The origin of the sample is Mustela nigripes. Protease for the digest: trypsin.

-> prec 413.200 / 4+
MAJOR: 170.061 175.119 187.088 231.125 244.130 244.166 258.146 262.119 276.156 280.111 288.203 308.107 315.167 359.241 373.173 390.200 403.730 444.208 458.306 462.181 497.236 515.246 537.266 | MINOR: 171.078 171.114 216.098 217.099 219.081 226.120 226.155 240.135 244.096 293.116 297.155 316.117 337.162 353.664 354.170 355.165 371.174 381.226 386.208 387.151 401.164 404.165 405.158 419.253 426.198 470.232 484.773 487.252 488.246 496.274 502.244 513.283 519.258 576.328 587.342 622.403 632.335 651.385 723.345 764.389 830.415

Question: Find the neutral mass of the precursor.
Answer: By the relation M = (m/z − 1.00728) × 4, M is 1648.771 Da.

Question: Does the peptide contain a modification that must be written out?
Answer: Yes, it bears carbamidomethylation on C1.

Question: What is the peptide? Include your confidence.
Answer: C[Carbamidomethyl]FPGYGMNTLKHPK (90%)

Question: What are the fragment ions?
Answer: 226.16: y2-H2O | 244.17: y2 | 280.11: a2 | 308.11: b2 | 381.23: y3 | 387.15: b3-H2O | 405.16: b3 | 419.25: y7^2+ | 462.18: b4 | 484.77: y8^2+ | 513.28: y9^2+ | 622.40: y5
Further peaks fit a co-eluting peptide: KDAEAWFNEK, 3+, precursor 413.20. Ions: 244.13: b2 | 276.16: y2 | 315.17: b3 | 390.20: y3 | 444.21: b4 | 515.25: b5 | 537.27: y4 | 723.35: y5